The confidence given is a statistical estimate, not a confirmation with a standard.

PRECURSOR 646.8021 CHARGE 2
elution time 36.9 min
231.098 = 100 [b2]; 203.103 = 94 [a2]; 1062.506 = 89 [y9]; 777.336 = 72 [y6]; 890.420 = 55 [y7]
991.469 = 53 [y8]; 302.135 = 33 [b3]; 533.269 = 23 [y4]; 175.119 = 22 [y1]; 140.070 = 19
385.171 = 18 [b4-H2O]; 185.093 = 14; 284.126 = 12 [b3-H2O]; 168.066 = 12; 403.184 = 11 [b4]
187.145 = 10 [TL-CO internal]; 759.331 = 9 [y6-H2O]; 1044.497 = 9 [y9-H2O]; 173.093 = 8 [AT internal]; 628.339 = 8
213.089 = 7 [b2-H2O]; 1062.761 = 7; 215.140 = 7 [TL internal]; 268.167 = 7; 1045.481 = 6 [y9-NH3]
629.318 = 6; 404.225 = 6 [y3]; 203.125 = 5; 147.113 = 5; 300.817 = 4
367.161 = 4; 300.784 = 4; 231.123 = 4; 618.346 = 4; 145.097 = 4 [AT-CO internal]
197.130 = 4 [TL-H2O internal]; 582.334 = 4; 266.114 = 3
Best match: TEATLEDEQTR, probability 99%
PTMs: none
Formula: C51H85N15O24
Error: +0.4 ppm
Share of listed intensity explained: 86%
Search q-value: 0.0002
Source protein: Ribosome-binding protein 1 (Rrbp1, F1M853)
Precursor neutral mass: 1291.590 Da

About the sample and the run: Source species: Rattus norvegicus. Sample details: strain: Sprague-Dawley; material: liver; treatment: none (standard diet alone); dose: 0 mg/kg body weight; medium: standard diet; time: 12 weeks. Cleaved with trypsin. For these measurements the instrument was Q Exactive and fragmentation was done by HCD.